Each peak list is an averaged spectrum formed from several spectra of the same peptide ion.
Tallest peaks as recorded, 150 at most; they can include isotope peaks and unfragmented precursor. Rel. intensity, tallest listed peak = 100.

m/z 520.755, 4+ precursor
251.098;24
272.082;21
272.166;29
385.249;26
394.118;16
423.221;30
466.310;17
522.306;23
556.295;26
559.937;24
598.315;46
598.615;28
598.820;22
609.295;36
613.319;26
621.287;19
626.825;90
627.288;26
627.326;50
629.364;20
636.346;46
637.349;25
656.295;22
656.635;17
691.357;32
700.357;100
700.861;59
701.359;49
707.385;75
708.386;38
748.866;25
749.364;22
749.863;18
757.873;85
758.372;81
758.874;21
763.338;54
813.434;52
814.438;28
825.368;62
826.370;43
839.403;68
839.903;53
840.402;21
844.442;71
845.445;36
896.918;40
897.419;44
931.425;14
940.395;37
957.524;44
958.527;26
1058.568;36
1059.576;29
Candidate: LSSDYDFGHTLHANHLPR
Probability correct: 99%
Modifications: none
Calculated monoisotopic mass: 2078.9922 Da
Stretches of unproven order: N14-H15, P17-R18
Marked peaks: y12^2 at 700.36; y11^2 at 626.83; y13^2 at 757.87; y13^2 isotope at 758.37; y6 at 707.39; y7 at 844.44; y14^2 at 839.40; y12^2 isotope at 700.86; y14^2 isotope at 839.90; y11^2 isotope at 627.33; y12^2 2nd isotope at 701.36; y5 at 636.35; y10^2 at 598.32; y8 at 957.52; y15^2 isotope at 897.42; y15^2 at 896.92; y6 isotope at 708.39; y9 at 1058.57; y7 isotope at 845.45; y12-18^2 at 691.36; TLHA internal at 423.22; y9 isotope at 1059.58; y2 at 272.17; y16^3 at 627.29; y3 at 385.25; y8 isotope at 958.53; y13-18^2 at 748.87; y5 isotope at 637.35; y14^3 at 559.94; y13-18^2 isotope at 749.36; y17^3 at 656.30; y10^2 isotope at 598.82; y13^2 2nd isotope at 758.87; y14^2 2nd isotope at 840.40; y13-18^2 2nd isotope at 749.86; y17^3 isotope at 656.64; DYD internal at 394.12; y16-18^2 at 931.43

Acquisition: The sample material stems from Zea mays. Fragmentation was done with CID.